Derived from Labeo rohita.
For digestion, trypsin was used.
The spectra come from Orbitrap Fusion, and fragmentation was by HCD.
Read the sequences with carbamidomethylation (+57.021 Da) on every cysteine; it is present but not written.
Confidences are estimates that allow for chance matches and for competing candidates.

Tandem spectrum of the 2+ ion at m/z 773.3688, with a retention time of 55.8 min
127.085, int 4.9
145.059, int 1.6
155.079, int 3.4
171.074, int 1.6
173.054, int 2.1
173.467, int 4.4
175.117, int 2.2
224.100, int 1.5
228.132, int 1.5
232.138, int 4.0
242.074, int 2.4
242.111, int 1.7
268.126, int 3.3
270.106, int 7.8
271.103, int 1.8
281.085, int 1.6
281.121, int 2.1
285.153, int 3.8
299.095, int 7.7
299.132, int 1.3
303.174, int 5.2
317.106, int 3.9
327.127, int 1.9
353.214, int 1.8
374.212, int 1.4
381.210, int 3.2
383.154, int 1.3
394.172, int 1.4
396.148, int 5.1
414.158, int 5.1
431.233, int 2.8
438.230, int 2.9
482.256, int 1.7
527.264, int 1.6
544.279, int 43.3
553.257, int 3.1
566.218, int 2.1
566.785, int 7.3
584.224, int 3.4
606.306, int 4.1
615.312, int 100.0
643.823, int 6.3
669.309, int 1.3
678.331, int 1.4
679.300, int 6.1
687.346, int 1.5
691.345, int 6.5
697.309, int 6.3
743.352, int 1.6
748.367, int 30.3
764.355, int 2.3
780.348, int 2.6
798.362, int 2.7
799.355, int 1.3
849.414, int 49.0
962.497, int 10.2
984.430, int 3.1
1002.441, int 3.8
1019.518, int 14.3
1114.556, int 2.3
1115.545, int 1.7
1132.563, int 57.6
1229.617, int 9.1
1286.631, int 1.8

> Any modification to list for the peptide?
Yes. To report: oxidation on P6 and oxidation on P12.

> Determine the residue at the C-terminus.
Arginine, i.e. R.

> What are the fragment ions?
y13++ 615.312
y12 1132.563
y9 849.414
y6 544.279
y8 748.367
y11 1019.518
y10 962.497
y13 1229.617
b4-H2O 299.095
y12++ 566.785
y7 691.345
y14++ 643.823
b8 697.309
b8-H2O 679.300
y3 303.174
b5-H2O 396.148
b5 414.158
internal GP-CO 127.085
y13-H2O++ 606.306
y2 232.138
b4 317.106
b11 1002.441
b7 584.224
internal GP 155.079
internal GPP(+15.99) 268.126
internal PP(+15.99)GL 381.210
b11-H2O 984.430
y5 431.233
b9 798.362
b9-H2O 780.348
b3-H2O 242.074
y12-H2O 1114.556
p-H2O++ 764.355
y1 175.117
b2 173.054
b7-H2O 566.218
y14 1286.631
internal SGP 242.111
internal PP(+15.99)GLT 482.256
y12-NH3 1115.545
a2 145.059
internal P(+15.99)G 171.074
internal SGP-H2O 224.100
y4 374.212
y15-H2O++ 678.331
a8 669.309

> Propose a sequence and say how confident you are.
GDSGPP(+15.99)GLTGFP(+15.99)GAAGR [very likely, 90%]

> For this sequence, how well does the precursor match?
The m/z should be 773.3682 in theory, so the error is +0.7 ppm.

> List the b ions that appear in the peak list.
b2, b4, b5, b7, b8, b9 and b11.

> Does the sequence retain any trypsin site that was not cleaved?
No.

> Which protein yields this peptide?
Collagen alpha-2(I) chain (H4Q32_006144, A0ABQ8LQA5), residues 773 to 789; the same sequence is also encoded elsewhere (other genes: 2).